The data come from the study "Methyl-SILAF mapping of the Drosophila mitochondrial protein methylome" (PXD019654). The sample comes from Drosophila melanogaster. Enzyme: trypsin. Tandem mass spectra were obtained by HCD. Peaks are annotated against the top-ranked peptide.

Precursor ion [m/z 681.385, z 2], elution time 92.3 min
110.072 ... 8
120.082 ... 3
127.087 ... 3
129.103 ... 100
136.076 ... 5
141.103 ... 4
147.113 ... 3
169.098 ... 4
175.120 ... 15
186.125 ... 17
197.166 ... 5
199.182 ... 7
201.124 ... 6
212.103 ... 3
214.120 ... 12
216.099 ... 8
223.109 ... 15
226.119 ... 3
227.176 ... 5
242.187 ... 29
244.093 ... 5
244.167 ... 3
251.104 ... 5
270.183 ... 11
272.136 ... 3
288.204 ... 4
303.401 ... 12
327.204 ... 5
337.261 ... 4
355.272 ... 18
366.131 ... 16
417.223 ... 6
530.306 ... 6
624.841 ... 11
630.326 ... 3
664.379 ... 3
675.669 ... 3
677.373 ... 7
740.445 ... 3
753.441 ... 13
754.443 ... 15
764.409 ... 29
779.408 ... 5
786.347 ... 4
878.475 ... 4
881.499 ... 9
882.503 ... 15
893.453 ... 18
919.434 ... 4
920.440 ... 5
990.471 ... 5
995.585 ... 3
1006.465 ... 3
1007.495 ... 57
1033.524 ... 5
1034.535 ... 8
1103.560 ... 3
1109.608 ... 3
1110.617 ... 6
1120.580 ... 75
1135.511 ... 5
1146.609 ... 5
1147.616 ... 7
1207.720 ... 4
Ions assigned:
  175.120 y1+ +R
  417.223 y3+ +QN
  530.306 y4+ +L
  677.373 y5+ +F
  764.409 y6+ +S
  893.453 y7+ +E
  1007.495 y8+ +N
  1120.580 y9+ +I
  624.841 y10++ +K
  242.187 b2+ +LK
  355.272 b3+ +I
  272.136 y2-NH3+
  990.471 y8-NH3+
  1103.560 y9-NH3+
  337.261 b3-H2O+
  216.099 int NE-CO
  244.093 int NE
  120.082 immonium F
Possible sequences:
#1 LKINESFLQNR | confident
PTMs: none | Monoisotopic mass: 1360.7463 Da | Matched intensity: 44% | Bonds covered: 9 of 10 | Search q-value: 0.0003 | Order not shown by the fragments: Q9-N10